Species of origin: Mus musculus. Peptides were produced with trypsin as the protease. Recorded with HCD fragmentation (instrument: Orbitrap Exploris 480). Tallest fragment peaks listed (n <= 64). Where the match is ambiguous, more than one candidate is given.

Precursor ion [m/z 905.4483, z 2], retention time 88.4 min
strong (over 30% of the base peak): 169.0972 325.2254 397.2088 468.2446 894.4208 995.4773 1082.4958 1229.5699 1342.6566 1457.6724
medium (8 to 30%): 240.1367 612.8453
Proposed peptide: APAIDIFSTPSSSNSTSK
Certainty: 90%
Chemical formula: C77H124N20O30
Precursor error: +1.6 ppm
Matched intensity: 88%
Measured neutral mass: 1808.882 Da
Residues whose order the peaks leave open: A1-P2, P10-K18
Interpreted peaks:
y9	894.4208
y10	995.4773
y11	1082.4958
y12	1229.5699
y13	1342.6566
y14	1457.6724
b2	169.0972
b3	240.1367
b5	468.2446
int. PAID	397.2088